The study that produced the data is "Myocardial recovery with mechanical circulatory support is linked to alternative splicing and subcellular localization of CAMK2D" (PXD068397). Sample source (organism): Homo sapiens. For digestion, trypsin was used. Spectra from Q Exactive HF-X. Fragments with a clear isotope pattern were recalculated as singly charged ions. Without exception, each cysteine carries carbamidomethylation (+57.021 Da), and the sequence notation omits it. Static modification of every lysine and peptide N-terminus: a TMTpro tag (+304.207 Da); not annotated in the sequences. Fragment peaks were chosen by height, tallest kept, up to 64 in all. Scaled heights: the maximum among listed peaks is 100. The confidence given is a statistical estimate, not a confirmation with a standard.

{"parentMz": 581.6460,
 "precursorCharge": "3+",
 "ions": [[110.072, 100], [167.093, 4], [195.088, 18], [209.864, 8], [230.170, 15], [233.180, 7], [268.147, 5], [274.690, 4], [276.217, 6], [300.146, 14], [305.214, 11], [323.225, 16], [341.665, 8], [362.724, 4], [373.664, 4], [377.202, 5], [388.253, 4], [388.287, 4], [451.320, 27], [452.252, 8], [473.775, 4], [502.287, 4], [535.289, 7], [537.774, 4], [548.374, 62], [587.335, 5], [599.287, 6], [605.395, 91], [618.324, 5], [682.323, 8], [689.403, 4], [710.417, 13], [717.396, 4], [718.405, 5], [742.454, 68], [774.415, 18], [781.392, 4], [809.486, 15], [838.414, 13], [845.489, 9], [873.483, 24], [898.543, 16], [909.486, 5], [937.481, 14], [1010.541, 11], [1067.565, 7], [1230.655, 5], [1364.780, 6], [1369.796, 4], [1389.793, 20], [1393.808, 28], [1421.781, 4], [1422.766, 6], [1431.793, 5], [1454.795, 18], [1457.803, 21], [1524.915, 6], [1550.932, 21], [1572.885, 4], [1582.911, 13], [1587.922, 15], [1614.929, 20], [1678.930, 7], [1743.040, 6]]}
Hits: no confident match